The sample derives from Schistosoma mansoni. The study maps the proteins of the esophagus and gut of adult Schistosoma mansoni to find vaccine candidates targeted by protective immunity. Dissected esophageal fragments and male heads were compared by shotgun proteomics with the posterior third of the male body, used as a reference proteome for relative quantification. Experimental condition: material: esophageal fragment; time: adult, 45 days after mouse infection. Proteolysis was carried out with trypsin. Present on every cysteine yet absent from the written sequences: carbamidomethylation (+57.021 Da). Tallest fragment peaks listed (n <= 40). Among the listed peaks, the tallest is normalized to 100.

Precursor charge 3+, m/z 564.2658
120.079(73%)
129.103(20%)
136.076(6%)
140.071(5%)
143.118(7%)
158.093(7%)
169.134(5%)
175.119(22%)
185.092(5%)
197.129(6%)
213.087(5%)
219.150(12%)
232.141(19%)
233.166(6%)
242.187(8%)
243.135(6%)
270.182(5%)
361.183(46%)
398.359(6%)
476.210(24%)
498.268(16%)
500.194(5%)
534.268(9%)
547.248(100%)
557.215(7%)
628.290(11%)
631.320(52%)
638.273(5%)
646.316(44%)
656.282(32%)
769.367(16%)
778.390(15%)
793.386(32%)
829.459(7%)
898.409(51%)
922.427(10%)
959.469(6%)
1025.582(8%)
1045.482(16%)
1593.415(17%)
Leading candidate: TTHCGVLEFVADEGR - firm, 99%
Elemental formula: C71H111N21O25S | Precursor mass error: -1.5 ppm | Explained intensity: 71% | Backbone bonds with an ion: 11 of 14 | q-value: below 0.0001 | Source protein: Putative ubiquitin fusion degradaton protein (A0A3Q0KUV5) | Location: 70-84 | Protein's organism: Schistosoma mansoni | Order taken from the database: T1-C4
Fragment annotation:
120.079,immonium F
158.093,y1-NH3
175.119,y1
185.092,b2-H2O
232.141,y2
243.135,int LE
270.182,int GVL
361.183,y3
476.210,y4
500.194,b4
547.248,y5
557.215,b5
628.290,a6
638.273,b6-H2O
646.316,y6
656.282,b6
769.367,b7
793.386,y7
898.409,b8
922.427,y8
1045.482,b9